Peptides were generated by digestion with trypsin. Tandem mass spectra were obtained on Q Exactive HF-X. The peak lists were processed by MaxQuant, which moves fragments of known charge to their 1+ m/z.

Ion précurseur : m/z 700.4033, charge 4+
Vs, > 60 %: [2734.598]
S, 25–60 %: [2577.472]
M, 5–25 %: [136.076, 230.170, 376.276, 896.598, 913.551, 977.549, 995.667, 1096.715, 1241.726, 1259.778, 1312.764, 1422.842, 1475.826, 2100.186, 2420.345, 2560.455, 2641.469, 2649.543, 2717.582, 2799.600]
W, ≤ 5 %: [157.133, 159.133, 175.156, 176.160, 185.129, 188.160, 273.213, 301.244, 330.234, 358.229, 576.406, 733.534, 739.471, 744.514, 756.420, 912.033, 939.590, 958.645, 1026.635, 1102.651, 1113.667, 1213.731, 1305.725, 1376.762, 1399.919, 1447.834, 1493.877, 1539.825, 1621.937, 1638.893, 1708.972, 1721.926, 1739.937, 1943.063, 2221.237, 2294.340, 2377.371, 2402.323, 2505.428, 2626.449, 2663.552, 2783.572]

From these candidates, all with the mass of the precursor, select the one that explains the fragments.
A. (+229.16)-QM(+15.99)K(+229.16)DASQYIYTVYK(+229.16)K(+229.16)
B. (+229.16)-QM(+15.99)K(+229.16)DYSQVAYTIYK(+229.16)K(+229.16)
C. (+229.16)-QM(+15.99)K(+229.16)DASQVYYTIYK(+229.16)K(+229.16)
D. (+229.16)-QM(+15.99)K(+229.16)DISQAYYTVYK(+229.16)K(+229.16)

The peptide is (+229.16)-QM(+15.99)K(+229.16)DISQAYYTVYK(+229.16)K(+229.16) (D). Number of matched b and y ions: 10 for A, 6 for B, 6 for C and 16 for D.

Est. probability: 99%
Fragment ions: immonium Y at 136.08 | cleaved tag at 230.17 | a1 at 330.23 | b1 at 358.23 | y1 at 376.28 | y2 at 733.53 | y3 at 896.60 | b4-CH4SO at 913.55 | b4 at 977.55 | y4 at 995.67 | b5-CH4SO at 1026.64 | y5 at 1096.72 | b6-CH4SO at 1113.67 | b7-CH4SO at 1241.73 | y6 at 1259.78 | b7 at 1305.73 | b8-CH4SO at 1312.76 | b8 at 1376.76 | y7 at 1422.84 | b9-CH4SO at 1475.83 | y8 at 1493.88 | b9 at 1539.83 | y9 at 1621.94 | b10-CH4SO at 1638.89 | y10 at 1708.97 | b11-CH4SO at 1739.94 | y13 at 2294.34 | y14-CH4SO at 2377.37